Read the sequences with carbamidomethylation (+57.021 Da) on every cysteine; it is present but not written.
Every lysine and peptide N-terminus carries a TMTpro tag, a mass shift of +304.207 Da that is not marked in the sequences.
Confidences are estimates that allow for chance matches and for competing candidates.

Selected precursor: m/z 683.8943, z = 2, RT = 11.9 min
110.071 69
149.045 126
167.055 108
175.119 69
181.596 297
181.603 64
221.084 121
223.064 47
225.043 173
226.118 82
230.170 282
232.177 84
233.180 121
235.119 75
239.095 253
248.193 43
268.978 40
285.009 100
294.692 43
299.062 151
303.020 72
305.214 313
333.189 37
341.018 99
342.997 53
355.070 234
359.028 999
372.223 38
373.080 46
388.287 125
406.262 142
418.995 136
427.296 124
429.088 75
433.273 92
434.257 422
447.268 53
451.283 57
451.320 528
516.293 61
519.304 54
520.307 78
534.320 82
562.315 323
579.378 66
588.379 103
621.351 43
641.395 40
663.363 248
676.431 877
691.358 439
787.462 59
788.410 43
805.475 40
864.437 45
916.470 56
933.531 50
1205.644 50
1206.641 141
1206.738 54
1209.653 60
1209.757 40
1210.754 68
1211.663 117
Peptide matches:
#1 SSDPPQK (fair)
Fragment ions: {"451.320": "y1", "579.378": "y2", "676.431": "y3", "691.358": "b4", "788.410": "b5", "916.470": "b6", "451.283": "a2", "663.363": "a4", "305.214": "whole tag"}

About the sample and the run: The sample is from Mus musculus. Sample details: material: liver; mixed channels: liver from 8 mouse strains (129S1/SvImJ, A/J, C57BL/6J, CAST/EiJ, NOD/ShiLtJ, NZO/HlLtJ, PWK/PhJ, WSB/EiJ). Peptides were produced with trypsin as the protease. The instrument in this experiment was Orbitrap Eclipse; ions were fragmented by HCD.